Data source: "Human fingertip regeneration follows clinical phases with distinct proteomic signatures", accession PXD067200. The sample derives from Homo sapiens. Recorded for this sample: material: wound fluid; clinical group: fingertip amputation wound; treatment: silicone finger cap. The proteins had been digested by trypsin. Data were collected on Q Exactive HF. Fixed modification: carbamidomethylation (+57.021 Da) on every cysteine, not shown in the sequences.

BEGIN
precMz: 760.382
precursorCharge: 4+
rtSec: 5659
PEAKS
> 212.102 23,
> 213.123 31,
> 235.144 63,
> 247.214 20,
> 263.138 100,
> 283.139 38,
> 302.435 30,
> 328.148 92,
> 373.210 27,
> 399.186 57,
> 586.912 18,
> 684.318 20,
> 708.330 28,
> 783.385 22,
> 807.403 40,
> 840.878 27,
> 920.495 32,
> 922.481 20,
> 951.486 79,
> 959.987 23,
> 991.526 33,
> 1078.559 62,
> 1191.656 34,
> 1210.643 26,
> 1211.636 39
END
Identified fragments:
y7 807.403
y8 920.495
y9 991.526
y10 1078.559
y11 1191.656
b2 213.123
b3 328.148
b4 399.186
b10-NH3 951.486
internal PN 212.102
internal PNA 283.139
Peptide: [Acetyl]-VADALTNAVAHVDDMPNALSALSDLHAHK (35%) / none of these (65%)